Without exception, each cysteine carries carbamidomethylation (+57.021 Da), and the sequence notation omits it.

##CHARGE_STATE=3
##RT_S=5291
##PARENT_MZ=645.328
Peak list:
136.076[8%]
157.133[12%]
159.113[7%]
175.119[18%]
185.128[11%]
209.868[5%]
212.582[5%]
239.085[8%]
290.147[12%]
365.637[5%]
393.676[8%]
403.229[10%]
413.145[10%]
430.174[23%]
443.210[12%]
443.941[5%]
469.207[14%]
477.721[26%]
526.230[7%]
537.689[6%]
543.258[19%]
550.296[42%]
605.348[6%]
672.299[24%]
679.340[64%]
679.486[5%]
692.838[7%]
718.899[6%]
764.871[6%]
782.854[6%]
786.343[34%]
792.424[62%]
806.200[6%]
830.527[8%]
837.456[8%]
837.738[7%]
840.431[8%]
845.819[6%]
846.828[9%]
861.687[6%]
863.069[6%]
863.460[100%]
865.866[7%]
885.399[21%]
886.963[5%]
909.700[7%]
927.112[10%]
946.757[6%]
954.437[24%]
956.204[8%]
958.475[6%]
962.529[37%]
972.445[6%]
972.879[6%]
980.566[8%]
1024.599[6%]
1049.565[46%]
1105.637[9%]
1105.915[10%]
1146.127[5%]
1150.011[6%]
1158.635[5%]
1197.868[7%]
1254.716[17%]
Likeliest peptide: [Acetyl]-QMQLENVSVALEFLDR (0.99)
Calculated mass: 1932.9615 Da
Share of listed intensity explained: 61%
Bonds covered: 13 of 15
What each peak is:
| m/z | ion |
|---|---|
| 863.460 | y7 |
| 679.340 | y5 |
| 792.424 | y6 |
| 1049.565 | y9 |
| 550.296 | y4 |
| 962.529 | y8 |
| 786.343 | b6 |
| 954.437 | b8-H2O |
| 672.299 | b5 |
| 430.174 | b3 |
| 543.258 | b4 |
| 175.119 | y1 |
| 290.147 | y2 |
| 157.133 | internal AL-CO |
| 185.128 | internal AL |
| 403.229 | y3 |
| 413.145 | b3-NH3 |
| 526.230 | b4-NH3 |
| 972.445 | b8 |

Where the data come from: Origin (species): Homo sapiens. Cleaved with trypsin. The spectra were recorded with HCD fragmentation.